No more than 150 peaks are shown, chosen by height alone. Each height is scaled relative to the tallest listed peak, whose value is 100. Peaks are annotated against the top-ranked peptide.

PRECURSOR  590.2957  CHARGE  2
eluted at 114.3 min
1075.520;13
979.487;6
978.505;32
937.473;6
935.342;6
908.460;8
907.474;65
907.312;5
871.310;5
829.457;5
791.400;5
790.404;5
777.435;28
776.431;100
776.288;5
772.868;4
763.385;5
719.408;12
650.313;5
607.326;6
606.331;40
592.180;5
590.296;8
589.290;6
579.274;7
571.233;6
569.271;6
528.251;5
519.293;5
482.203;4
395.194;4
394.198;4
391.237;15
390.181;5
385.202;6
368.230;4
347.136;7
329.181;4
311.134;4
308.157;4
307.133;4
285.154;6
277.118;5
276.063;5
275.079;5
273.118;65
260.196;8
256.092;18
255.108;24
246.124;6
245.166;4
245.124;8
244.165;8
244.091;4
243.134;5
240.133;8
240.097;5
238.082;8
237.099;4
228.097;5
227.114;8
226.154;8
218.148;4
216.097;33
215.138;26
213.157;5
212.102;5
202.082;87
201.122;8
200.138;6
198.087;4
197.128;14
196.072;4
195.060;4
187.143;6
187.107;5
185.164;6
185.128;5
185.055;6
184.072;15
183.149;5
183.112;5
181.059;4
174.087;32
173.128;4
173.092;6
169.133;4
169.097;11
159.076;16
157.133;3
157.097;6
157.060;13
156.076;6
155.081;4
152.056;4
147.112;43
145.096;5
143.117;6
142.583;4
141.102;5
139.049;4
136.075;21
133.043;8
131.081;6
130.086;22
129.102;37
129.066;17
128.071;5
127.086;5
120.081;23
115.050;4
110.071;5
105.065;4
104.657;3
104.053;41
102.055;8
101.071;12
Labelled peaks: 776.431: y7, 202.082: b2, 907.474: y8, 273.118: b3, 147.112: y1, 104.053: Imm-M, 606.331: y5, 129.102: y1-H2O, 216.097: int. SQ, 174.087: a2, 978.505: y9, 777.435: y7 isotope, 255.108: b3-H2O, 130.086: y1-NH3, 256.092: b3-NH3, 159.076: int. SA, 184.072: b2-H2O, 391.237: y3, 719.408: y6, 101.071: Imm-Q, 245.124: a3, 260.196: y2, 201.122: int. IS, 590.296: parent++, 347.136: int. SQM, 131.081: int. SA-CO, 185.055: b2-NH3, 183.112: int. IS-H2O, 519.293: y4, 198.087: int. SQ-H2O, 329.181: int. ISQ, 173.128: int. IS-CO
Shortlist:
1. NSAMGISQMLK, 0.99
Chemical formula: C48H86N14O16S2 | From protein: Arginine--tRNA ligase, cytoplasmic (RARS1, P54136) | Protein positions: 116-126 | Observed mass: 1178.577 Da

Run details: The sample was obtained from Homo sapiens. Experimental condition: material: colorectal tissue, microdissected cells (FFPE); clinical group: normal mucosa. Peptides were fragmented with HCD.